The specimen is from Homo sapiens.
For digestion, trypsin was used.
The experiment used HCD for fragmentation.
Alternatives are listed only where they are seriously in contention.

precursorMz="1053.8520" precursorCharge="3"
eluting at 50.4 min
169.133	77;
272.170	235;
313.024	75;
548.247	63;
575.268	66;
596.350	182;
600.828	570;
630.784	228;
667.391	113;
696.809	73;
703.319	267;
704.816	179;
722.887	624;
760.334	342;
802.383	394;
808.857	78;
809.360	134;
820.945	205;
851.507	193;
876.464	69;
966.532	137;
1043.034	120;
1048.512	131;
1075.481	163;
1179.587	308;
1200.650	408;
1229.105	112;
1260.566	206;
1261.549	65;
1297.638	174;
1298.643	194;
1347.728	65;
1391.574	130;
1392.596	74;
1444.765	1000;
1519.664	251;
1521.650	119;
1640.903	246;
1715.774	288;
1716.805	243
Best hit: PAYSFHVSADGQMQPVPFPHDALAGPGIPR (confidence 99%)
Mods: none
Formula: C144H211N39O40S
Source protein: Transducin-like enhancer protein 3 (TLE3, Q04726)
Organism: Homo sapiens
Annotation:
169.133	77 = ?;
272.170	235 = y2;
313.024	75 = ?;
548.247	63 = b5-H2O;
575.268	66 = ?;
596.350	182 = y6;
600.828	570 = y12^2;
630.784	228 = b12^2;
667.391	113 = y7;
696.809	73 = ?;
703.319	267 = b6;
704.816	179 = ?;
722.887	624 = y14^2;
760.334	342 = b14^2;
802.383	394 = b7;
808.857	78 = b15^2;
809.360	134 = b15^2+i;
820.945	205 = y16^2;
851.507	193 = y9;
876.464	69 = y17-NH3^2;
966.532	137 = y10;
1043.034	120 = y20^2;
1048.512	131 = ?;
1075.481	163 = b10;
1179.587	308 = y23^2;
1200.650	408 = y12;
1229.105	112 = y24^2;
1260.566	206 = b12;
1261.549	65 = ?;
1297.638	174 = y25^2;
1298.643	194 = ?;
1347.728	65 = y13;
1391.574	130 = ?;
1392.596	74 = ?;
1444.765	1000 = y14;
1519.664	251 = b14;
1521.650	119 = ?;
1640.903	246 = y16;
1715.774	288 = b16;
1716.805	243 = ?